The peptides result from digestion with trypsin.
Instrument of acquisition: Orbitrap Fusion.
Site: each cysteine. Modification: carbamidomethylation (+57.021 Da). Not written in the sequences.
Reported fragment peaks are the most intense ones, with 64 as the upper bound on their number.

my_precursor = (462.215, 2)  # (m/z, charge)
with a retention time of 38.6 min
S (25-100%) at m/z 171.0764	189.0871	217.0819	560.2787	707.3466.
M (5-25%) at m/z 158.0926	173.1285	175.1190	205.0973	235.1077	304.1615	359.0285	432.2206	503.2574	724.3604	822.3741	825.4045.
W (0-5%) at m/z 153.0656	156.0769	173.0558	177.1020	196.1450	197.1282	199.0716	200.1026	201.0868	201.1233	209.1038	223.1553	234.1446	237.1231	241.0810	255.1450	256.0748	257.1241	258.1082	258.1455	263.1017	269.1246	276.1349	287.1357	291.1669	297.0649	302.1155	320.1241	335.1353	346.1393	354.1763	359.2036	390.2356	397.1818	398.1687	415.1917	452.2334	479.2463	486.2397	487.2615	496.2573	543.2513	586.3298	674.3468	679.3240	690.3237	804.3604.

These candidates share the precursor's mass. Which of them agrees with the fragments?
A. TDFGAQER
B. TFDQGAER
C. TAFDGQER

Choice A, TDFGAQER. b and y ions that find a matching peak: 9 for A, 5 for B and 4 for C.

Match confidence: 0.99
What each peak is: 560.2787 y5; 707.3466 y6; 217.0819 b2; 189.0871 a2; 503.2574 y4; 175.1190 y1; 822.3741 y7; 432.2206 y3; 235.1077 internal-DF-CO; 205.0973 internal-FG; 304.1615 y2; 158.0926 y1-NH3; 354.1763 y6²⁺; 543.2513 y5-NH3; 415.1917 y3-NH3; 690.3237 y6-NH3; 257.1241 internal-GAQ; 804.3604 y7-H2O; 177.1020 internal-FG-CO; 287.1357 y2-NH3; 276.1349 internal-FGA; 199.0716 b2-H2O; 200.1026 internal-AQ; 263.1017 internal-DF; 346.1393 b3-H2O; 258.1082 internal-QE; 320.1241 internal-DFG